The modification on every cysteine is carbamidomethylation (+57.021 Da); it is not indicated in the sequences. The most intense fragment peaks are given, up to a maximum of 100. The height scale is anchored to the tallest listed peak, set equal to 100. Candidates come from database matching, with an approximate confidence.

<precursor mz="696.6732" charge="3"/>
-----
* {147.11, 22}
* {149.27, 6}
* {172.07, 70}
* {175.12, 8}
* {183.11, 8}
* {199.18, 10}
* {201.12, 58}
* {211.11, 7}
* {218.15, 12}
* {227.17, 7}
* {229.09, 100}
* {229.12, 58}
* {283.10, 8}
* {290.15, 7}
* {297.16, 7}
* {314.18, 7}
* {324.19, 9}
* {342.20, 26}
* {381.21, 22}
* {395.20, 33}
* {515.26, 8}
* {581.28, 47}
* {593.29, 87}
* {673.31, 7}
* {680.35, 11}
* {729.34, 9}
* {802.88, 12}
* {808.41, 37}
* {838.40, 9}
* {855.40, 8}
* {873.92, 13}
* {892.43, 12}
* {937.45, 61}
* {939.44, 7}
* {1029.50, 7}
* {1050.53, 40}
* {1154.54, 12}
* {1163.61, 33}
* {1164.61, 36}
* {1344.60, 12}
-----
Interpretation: NGGIAAFIDAEHALDPDYAK (confidence 99%)
Modifications: none | Formula: C93H138N24O31 | Calculated mass: 2086.9960 Da | Error: +0.9 ppm | Backbone bonds with an ion: 13 of 19 | Protein: Protein RecA (recA, A0A9R0U7P0) | Position in protein: 87-106 | Order taken from the database: N1-G2, D9-E11, A13-D15, P16-D17
Assignments:
147.11: y1
218.15: y2
381.21: y3
593.29: y5
892.43: y8
1029.50: y9
515.26: y9²⁺
1344.60: y12
729.34: y13²⁺
802.88: y14²⁺
838.40: y15²⁺
873.92: y16²⁺
172.07: b2
229.09: b3
201.12: y2-NH3
395.20: b5-H2O
290.15: internal-AAF
Probable second peptide in the scan: EVLLEQVWGYR (2+), giving y1 175.12, b2 229.12, b3 342.20, y4 581.28, y5 680.35, y6 808.41, y7 937.45, y8 1050.53

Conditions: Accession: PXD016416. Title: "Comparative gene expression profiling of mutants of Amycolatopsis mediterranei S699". The sample was obtained from Amycolatopsis mediterranei S699. Conditions of this sample: material: cells. The digestion used trypsin. Acquired on Q Exactive.